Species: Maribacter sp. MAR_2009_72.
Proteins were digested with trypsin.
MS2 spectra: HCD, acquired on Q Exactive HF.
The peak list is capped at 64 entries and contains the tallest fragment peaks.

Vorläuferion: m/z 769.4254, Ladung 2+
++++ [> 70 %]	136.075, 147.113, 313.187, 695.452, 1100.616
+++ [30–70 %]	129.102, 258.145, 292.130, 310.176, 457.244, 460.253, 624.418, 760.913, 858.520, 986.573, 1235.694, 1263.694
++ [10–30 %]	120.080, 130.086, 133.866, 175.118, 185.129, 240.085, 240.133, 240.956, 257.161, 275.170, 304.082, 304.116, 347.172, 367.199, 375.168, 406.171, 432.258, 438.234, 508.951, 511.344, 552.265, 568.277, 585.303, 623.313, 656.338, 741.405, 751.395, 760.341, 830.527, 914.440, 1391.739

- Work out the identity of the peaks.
  y1-H2O 129.102, y1-NH3 130.086, imm Y 136.075, y1 147.113, IA internal 185.129, y2-H2O 257.161, y2-NH3 258.145, y2 275.170, YQ internal 292.130, QIA internal 313.187, YQN internal 406.171, y3 438.234, b5 624.418, b6 695.452, precursor-NH3++ 760.913, a7 830.527, b7 858.520, y7 914.440, b8 986.573, b9 1100.616, a10 1235.694, b10 1263.694, b11 1391.739

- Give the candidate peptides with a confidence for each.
  RLLQIAYQNYQK - very strong, 99%

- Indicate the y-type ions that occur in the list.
  y1, y2, y3 and y7.

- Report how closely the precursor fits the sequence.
  Calc. m/z 769.4279, error -3.3 ppm.

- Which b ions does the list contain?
  b5, b6, b7, b8, b9, b10 and b11.